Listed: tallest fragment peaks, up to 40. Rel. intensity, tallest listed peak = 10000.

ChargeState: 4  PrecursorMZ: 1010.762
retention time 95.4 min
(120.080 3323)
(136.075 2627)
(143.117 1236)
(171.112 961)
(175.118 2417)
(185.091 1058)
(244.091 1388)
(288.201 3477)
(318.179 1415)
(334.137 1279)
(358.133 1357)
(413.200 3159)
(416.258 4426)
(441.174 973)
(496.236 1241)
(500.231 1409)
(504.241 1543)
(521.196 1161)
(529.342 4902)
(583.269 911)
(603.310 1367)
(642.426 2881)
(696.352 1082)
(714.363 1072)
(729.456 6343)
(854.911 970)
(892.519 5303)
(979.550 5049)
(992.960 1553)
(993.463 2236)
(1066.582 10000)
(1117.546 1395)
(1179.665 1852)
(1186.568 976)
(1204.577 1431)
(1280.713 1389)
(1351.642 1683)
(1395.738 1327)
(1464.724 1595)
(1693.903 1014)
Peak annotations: 175.12 y1 +R; 288.20 y2 +L; 416.26 y3 +Q; 529.34 y4 +L; 642.43 y5 +L; 729.46 y6 +S; 892.52 y7 +Y; 979.55 y8 +S; 1066.58 y9 +S; 1179.67 y10 +L; 1280.71 y11 +T; 1395.74 y12 +D; 171.11 b2 +AV; 318.18 b3 +F; 504.24 b5 +AD; 603.31 b6 +V; 1117.55 b11; 1204.58 b12 +S; 1351.64 b13 +F; 1464.72 b14 +I; 992.96 b18++; 1186.57 b12-H2O; 143.12 a2; 185.09 internal SP; 244.09 internal NE; 334.14 internal FAD; 358.13 internal NEN; 413.20 internal PSLD; 441.17 internal NYY; 521.20 internal NENY; 120.08 immonium F; 136.08 immonium Y; 993.46 b18++ M+1
Ranking: {"AVFADVAEKDASFINENYYISPSLDTLSSYSLLQLR": 0.99}
Chemical formula: C183H279N43O60; Bonds covered: 21 of 35; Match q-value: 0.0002; Measured neutral mass: 4039.019 Da; Residues whose order the peaks leave open: A1-V2, A4-D5, A7-A11, N15-Y18, Y19-L24

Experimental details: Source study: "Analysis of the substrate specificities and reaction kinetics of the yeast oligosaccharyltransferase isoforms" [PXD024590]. Taxonomy: Saccharomyces cerevisiae. Cleavage enzyme: trypsin. Acquired on Q Exactive with HCD.